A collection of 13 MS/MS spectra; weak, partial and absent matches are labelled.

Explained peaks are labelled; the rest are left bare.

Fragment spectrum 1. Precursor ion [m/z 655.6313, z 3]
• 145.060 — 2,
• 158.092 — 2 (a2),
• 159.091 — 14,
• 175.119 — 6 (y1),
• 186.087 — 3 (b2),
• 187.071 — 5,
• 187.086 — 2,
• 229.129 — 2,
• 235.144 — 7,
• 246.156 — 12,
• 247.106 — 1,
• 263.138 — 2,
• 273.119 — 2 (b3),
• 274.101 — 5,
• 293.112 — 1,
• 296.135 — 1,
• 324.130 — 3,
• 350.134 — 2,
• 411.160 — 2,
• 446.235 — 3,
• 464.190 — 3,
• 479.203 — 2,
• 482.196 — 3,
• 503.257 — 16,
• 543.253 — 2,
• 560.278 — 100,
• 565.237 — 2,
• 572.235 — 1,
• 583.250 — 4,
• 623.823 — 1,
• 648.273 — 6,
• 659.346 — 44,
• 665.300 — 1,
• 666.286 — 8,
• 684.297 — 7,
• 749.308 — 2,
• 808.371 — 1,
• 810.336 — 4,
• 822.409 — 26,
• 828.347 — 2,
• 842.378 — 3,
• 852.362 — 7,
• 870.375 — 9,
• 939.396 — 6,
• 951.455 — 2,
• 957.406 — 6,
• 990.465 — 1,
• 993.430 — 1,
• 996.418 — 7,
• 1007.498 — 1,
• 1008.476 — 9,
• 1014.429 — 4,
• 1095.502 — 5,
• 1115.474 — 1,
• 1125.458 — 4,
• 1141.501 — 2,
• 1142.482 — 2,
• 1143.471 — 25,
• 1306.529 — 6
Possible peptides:
1) ANSSFTAYDNRMLGMER isolated at M+2 0.40

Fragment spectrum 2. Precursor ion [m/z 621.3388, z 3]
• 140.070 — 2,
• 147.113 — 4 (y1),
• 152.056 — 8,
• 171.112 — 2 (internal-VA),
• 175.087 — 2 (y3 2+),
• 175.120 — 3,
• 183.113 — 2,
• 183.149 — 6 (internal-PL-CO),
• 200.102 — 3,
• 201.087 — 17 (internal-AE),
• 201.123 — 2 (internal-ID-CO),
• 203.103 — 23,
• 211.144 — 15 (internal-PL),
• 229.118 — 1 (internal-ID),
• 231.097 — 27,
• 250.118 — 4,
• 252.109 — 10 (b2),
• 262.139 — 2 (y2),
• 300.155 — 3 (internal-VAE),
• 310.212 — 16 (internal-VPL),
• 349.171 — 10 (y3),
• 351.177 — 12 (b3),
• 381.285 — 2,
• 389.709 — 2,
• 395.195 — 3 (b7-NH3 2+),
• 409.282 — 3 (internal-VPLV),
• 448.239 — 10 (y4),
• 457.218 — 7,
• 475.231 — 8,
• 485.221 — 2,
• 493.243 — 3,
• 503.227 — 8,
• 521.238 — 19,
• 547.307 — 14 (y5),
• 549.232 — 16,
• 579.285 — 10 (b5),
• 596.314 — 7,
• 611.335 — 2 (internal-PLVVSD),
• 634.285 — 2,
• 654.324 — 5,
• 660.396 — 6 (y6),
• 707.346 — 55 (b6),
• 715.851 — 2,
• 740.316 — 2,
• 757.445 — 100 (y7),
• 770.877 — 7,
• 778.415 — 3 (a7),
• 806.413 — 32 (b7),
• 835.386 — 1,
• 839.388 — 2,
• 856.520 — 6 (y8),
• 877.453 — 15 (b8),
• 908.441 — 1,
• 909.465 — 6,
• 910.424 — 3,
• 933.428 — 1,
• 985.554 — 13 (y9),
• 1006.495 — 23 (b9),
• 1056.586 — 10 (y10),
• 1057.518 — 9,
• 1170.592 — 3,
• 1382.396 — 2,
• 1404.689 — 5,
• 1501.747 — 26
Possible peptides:
1) GH[Carbamidomethyl]VIDQVAEVPLVVSDK 0.40
2) [Carbamidomethyl]-GHVIDQVAEVPLVVSDK 0.30

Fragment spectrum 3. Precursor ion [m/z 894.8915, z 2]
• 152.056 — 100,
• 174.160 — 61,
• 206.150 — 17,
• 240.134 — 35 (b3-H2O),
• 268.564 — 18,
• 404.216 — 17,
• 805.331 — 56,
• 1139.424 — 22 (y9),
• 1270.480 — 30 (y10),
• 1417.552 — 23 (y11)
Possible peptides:
1) ASVLFMMDVSEQC[Carbamidomethyl]DR isolated at M+1 0.60

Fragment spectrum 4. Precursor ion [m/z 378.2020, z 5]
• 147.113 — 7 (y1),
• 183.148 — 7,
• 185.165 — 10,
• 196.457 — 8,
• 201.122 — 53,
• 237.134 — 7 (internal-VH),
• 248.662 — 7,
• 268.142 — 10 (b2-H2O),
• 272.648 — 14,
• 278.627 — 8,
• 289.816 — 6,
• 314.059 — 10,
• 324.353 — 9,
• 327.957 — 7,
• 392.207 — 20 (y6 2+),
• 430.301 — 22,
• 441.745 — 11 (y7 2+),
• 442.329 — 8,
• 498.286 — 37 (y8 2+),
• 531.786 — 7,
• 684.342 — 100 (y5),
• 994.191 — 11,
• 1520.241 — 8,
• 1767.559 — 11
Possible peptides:
1) EREFTDLLVVHEDRK isolated at M+1 0.90
Chemical formula: C82H132N24O27; Protein: Brix domain-containing protein F44G4.1 (F44G4.1, P54073); Organism: Caenorhabditis elegans

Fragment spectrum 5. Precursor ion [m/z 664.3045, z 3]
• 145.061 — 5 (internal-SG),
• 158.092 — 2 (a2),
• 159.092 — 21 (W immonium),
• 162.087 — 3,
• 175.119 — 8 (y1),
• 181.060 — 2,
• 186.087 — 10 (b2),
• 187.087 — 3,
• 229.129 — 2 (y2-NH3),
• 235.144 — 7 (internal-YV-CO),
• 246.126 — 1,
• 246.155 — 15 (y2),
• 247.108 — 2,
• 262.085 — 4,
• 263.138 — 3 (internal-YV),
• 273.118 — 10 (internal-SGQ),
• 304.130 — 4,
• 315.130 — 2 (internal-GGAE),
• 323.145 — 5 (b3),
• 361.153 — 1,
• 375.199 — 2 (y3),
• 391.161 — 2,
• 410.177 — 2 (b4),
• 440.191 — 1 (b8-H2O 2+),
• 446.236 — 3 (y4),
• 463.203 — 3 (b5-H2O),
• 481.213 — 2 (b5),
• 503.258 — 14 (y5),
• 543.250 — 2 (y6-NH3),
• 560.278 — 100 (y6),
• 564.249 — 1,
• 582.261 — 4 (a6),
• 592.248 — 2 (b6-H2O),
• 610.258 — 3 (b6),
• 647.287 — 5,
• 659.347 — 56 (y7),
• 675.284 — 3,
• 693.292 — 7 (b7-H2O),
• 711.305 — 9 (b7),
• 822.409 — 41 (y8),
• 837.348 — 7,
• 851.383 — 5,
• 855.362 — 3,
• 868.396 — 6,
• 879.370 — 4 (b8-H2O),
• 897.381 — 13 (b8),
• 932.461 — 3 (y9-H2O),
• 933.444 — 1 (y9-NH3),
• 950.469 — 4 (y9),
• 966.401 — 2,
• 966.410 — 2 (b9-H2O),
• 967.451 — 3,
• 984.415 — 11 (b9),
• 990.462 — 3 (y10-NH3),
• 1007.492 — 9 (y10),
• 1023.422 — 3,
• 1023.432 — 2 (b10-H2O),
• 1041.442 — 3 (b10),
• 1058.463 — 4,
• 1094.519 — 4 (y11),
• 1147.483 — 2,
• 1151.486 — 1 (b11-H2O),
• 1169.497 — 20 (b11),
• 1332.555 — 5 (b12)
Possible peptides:
1) NAHSAT[Formyl]TWSGQYVGGAEAR 0.45
2) NAHSATT[Formyl]WSGQYVGGAEAR 0.40
Protein: Streptavidin (P22629); Organism: Streptomyces avidinii

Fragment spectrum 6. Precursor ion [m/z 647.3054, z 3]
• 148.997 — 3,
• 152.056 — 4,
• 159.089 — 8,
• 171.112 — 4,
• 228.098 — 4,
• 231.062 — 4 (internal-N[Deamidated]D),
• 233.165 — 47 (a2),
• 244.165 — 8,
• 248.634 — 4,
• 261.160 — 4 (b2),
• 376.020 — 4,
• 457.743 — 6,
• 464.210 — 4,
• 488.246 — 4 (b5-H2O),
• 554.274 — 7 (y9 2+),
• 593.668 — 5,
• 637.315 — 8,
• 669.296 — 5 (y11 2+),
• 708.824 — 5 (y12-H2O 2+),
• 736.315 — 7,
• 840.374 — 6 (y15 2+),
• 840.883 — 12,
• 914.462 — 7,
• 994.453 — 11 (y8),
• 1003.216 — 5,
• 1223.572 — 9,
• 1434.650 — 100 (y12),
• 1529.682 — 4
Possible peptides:
1) IFGTSPN[Deamidated]DIDNAEDRFK 0.85
Chemical formula: C84H126N22O31; Protein: Multifunctional protein pyr-1 (pyr-1, Q18990); Organism: Caenorhabditis elegans

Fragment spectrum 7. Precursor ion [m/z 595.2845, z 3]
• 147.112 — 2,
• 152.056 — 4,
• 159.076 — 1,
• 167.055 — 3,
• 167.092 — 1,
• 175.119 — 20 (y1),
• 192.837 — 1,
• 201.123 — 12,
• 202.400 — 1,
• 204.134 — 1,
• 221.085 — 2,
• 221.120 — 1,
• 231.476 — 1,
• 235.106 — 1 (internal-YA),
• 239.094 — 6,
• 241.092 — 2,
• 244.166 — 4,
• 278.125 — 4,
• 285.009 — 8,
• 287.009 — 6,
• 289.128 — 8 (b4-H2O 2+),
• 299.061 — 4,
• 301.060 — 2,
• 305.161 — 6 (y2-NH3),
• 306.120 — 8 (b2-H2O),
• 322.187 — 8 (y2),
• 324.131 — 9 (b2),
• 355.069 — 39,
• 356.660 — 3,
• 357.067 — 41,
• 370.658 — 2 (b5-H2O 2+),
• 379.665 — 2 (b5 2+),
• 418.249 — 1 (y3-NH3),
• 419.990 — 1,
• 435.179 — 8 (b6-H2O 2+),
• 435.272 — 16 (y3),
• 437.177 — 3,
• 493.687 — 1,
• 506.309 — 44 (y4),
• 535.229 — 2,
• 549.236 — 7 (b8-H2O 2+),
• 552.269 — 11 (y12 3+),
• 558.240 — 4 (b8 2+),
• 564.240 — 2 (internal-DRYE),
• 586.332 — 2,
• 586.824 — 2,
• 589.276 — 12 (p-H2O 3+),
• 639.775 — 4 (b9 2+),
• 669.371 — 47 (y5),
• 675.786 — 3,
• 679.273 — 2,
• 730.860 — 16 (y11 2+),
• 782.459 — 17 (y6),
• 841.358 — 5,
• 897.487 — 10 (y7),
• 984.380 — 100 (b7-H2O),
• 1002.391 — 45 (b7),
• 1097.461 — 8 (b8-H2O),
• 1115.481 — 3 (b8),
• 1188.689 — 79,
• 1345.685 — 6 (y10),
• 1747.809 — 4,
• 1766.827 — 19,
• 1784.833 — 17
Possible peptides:
1) EH[Carbamidomethyl]DRYEDLYALFR 0.65

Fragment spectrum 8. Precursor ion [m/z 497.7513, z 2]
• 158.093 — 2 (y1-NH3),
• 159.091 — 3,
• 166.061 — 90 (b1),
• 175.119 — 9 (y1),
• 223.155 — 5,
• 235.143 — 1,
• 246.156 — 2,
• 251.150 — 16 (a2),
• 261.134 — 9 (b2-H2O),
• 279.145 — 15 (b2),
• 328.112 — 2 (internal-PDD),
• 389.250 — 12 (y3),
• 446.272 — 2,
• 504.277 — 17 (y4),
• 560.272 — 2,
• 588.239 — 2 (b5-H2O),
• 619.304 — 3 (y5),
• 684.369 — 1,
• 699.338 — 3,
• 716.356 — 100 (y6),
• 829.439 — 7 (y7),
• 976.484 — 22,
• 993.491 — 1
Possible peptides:
1) [Formyl]-HLPDDLTR 0.90
Chemical formula: C42H67N13O15; Protein: Serine/threonine-protein phosphatase Pgam5, mitochondrial (pgam-5, Q09422); Organism: Caenorhabditis elegans

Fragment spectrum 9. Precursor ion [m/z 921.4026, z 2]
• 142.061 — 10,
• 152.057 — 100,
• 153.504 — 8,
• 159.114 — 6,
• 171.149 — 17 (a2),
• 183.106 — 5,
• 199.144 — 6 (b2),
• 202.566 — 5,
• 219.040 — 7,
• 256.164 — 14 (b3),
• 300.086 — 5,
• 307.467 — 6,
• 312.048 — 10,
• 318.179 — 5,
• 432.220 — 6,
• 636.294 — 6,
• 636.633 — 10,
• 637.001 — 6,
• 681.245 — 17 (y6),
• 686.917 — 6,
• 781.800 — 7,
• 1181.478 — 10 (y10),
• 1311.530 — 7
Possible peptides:
1) VVGFQEEEELDSDC[Carbamidomethyl]GK isolated at M+1 0.80

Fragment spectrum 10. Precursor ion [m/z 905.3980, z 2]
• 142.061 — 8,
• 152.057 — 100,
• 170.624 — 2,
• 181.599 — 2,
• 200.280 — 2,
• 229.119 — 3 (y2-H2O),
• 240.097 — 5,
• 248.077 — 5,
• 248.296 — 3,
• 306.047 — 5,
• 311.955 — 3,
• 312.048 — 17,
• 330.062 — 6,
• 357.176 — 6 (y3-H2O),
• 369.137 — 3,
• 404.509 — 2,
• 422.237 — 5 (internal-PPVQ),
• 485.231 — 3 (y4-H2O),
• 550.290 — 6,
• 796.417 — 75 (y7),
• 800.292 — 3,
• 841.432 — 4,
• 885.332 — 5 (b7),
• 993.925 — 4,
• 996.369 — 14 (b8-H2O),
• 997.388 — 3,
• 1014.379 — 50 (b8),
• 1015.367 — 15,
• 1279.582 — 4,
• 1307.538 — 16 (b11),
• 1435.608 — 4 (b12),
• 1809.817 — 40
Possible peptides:
1) VDRPDDYEPPVQQEV and an aluminium ion in place of three protons (+23.958 Da), position not fixed by the fragments 0.40

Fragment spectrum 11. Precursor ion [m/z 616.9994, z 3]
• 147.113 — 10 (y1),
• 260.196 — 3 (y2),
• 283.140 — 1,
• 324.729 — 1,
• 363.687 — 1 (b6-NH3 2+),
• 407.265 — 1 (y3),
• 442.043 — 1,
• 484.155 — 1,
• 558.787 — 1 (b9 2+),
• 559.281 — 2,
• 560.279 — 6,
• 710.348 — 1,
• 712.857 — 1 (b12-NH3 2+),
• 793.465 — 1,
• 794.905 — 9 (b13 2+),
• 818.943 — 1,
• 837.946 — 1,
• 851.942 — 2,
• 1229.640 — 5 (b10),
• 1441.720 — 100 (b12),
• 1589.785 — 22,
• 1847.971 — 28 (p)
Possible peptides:
1) RGFERPPFELPDFIK isolated at M+1 0.90
Chemical formula: C88H130N22O22; Protein: PSP proline-rich domain-containing protein (sftb-2, O16997); Organism: Caenorhabditis elegans

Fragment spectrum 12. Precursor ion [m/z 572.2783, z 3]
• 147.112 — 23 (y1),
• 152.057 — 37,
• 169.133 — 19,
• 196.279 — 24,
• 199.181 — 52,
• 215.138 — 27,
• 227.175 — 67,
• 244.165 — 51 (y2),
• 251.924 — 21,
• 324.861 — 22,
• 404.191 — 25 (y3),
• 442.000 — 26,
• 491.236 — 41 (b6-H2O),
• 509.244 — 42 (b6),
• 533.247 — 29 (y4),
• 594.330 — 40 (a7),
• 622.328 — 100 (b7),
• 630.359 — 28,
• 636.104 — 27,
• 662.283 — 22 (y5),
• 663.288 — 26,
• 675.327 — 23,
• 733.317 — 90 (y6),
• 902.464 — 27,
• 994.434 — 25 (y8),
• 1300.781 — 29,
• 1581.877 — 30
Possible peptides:
1) AHAASALVNFAEEC[Carbamidomethyl]PK 0.99
Chemical formula: C74H115N21O24S; Protein: Importin N-terminal domain-containing protein (imb-3, Q9N5V3); Organism: Caenorhabditis elegans

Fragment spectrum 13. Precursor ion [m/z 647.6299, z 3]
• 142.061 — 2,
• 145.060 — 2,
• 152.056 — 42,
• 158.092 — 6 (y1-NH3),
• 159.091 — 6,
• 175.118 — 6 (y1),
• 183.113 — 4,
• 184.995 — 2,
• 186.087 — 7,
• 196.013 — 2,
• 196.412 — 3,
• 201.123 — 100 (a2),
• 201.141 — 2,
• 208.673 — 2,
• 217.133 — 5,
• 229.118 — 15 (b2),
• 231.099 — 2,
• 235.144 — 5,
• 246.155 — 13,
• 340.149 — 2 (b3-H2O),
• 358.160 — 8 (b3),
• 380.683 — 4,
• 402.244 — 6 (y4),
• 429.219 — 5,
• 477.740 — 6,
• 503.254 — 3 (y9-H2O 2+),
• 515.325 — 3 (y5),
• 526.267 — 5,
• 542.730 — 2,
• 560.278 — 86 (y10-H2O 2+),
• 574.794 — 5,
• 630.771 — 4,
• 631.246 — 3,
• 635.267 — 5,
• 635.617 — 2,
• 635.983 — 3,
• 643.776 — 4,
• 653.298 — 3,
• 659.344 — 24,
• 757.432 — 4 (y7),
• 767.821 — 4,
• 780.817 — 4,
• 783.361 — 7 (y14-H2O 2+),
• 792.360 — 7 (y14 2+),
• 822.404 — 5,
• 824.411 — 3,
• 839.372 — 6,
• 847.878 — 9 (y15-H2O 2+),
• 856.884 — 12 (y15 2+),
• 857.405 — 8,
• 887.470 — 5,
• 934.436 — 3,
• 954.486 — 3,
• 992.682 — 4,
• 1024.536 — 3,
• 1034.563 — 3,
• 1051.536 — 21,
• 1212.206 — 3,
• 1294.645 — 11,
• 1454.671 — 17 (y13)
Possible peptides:
1) DLEEAN[Deamidated]MNHENQLGGLR 0.45
2) DLEEANMN[Deamidated]HENQLGGLR 0.35
Protein: Myosin-4 (unc-54, P02566); Organism: Caenorhabditis elegans

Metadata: The sample under study is from Caenorhabditis elegans. The sample was digested using trypsin. Instrument of acquisition: Q Exactive. Fragment m/z values are singly charged equivalents where a charge could be assigned, and as recorded otherwise.